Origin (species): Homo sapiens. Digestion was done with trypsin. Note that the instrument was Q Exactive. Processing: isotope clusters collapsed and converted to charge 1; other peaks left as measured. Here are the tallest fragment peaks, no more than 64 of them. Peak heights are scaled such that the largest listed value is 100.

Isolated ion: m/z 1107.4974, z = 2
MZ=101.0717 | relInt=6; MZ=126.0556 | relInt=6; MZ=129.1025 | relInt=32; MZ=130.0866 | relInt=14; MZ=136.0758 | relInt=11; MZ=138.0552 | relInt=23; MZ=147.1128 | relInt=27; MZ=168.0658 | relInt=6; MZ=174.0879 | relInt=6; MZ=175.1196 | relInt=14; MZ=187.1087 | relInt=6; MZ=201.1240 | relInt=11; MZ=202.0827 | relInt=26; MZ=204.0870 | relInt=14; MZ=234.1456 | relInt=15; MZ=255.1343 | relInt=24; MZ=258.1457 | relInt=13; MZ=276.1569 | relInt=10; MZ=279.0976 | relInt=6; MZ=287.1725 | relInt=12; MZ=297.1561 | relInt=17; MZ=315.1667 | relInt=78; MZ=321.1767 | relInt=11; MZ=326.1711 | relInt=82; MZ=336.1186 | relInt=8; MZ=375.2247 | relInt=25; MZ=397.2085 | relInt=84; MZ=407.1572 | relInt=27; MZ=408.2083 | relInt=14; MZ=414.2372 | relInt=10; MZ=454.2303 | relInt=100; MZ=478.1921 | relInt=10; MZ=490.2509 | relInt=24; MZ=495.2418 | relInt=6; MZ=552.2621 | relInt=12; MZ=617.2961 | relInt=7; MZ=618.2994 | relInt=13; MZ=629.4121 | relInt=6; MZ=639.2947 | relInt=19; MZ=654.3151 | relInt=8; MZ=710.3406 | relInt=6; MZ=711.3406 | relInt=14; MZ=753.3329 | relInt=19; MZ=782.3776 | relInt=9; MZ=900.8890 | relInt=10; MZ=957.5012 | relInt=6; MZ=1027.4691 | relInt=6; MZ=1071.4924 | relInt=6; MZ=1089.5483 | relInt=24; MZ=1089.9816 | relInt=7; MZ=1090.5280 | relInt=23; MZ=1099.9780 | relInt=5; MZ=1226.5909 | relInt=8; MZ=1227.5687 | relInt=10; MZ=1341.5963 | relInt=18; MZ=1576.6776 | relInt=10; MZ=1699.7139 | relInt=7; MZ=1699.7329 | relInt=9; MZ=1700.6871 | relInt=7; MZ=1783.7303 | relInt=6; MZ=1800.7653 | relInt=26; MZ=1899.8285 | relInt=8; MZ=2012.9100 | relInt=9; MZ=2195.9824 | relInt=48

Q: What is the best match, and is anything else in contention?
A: NSLVTGGEDDRMSVNSGSSSSK [99%]

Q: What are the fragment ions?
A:
147.1128 → y1 +K
234.1456 → y2 +S
321.1767 → y3 +S
408.2083 → y4 +S
495.2418 → y5 +S
552.2621 → y6 +G
639.2947 → y7 +S
753.3329 → y8 +N
1226.5909 → y12
1341.5963 → y13 +D
1699.7139 → y17
1800.7653 → y18 +T
900.8890 → y18^2+
1899.8285 → y19 +V
2012.9100 → y20 +L
202.0827 → b2 +NS
315.1667 → b3 +L
414.2372 → b4 +V
129.1025 → y1-18
130.0866 → y1-17
1783.7303 → y18-17
297.1561 → b3-18
397.2085 → b4-17
174.0879 → a2
287.1725 → a3
187.1087 → internal SV
201.1240 → internal SL
258.1457 → internal VTG

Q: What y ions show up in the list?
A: y1, y2, y3, y4, y5, y6, y7, y8, y12, y13, y17, y18, y19 and y20.

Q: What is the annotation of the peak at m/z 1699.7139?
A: The m/z 1699.7139 peak is y17, meaning the last 17 residues (GGEDDRMSVNSGSSSSK), charge 1+.

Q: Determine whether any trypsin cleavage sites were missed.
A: 1 in total, after R11.